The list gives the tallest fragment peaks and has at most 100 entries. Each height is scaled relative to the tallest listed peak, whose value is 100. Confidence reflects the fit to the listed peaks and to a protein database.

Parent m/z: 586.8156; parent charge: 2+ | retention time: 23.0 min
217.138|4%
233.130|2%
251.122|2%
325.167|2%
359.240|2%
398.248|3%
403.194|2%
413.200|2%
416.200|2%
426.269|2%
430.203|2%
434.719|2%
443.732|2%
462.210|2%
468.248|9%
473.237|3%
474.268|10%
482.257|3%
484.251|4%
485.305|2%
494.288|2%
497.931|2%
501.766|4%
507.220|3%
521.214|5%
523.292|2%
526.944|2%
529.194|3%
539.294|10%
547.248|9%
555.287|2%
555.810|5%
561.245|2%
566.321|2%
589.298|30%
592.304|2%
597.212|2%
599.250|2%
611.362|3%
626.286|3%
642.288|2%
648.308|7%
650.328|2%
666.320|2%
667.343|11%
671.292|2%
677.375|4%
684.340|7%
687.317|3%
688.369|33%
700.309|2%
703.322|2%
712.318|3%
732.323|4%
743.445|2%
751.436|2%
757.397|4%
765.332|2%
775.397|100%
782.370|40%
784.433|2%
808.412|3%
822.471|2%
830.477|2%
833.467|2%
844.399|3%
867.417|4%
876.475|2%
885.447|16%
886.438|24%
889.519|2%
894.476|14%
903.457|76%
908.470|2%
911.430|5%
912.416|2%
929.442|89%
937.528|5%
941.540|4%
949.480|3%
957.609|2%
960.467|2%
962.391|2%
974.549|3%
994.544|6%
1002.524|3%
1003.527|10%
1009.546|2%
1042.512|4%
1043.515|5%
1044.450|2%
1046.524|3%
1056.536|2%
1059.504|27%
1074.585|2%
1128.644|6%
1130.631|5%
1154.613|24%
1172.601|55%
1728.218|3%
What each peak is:
ion	m/z
y7	775.40
y8	903.46
y6	688.37
y5	589.30
y4	474.27
b5-NH3	468.25
y10-NH3 iso1	1043.52
y10-NH3	1042.51
b9-H2O	867.42
y9(2+)	501.77
y9	1002.52
y3	359.24
Rank 1: LGVQSVDDAIR 99%
Mods: none; Formula: C49H85N15O18; Monoisotopic mass: 1171.6197 Da; Precursor error: -2.6 ppm; Matched intensity: 34%; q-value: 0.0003; Residues whose order the peaks leave open: L1-G2, A9-R11

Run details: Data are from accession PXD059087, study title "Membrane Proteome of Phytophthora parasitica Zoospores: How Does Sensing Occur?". Organism(s): Phytophthora nicotianae. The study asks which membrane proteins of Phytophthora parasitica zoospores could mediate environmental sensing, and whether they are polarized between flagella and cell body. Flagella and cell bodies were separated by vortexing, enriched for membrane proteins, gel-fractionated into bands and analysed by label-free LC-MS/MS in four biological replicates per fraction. Sample details: material: zoospore flagella membrane fraction; time: zoospore stage; medium: V8 liquid medium, then 2% water agar for 7 days, zoospores released in water; extract: membrane-enriched (Mem-PER), SDS-PAGE gel band in-gel tryptic digest. The proteins underwent trypsin digestion. Instrument = timsTOF Pro.